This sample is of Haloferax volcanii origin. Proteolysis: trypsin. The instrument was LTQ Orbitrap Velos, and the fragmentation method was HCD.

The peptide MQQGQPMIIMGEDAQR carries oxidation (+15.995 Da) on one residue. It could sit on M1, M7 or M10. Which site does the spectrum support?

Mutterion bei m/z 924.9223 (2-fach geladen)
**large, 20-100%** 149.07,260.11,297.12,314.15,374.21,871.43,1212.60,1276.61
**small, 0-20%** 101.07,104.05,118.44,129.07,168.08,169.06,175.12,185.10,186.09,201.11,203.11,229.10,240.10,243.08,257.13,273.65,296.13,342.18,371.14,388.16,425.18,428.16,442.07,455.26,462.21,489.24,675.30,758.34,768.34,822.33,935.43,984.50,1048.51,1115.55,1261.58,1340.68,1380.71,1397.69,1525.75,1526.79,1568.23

Compatible with y7 at 822.33, y8 at 935.43 and y9 at 1048.51: M10. Not compatible: M7. Judged by b2 at 260.11, y8 at 935.43 and y11 at 1276.61, the fit is to M10 and not to M1. The modification lies on M10, hence MQQGQPMIIM(+15.99)GEDAQR.

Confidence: 99%
Ion assignments: 175.12 y1 | 374.21 y3 | 489.24 y4 | 675.30 y6 | 822.33 y7 | 935.43 y8 | 1048.51 y9 | 1276.61 y11 | 260.11 b2 | 388.16 b3 | 758.34 y7-CH4SO | 871.43 y8-CH4SO | 1115.55 y10-CH4SO | 1212.60 y11-CH4SO | 1397.69 y13-CH4SO | 1525.75 y14-CH4SO | 243.08 b2-NH3 | 371.14 b3-NH3 | 428.16 b4-NH3 | 314.15 int QQG | 342.18 int PMI | 101.07 imm(Q) | 104.05 imm(M)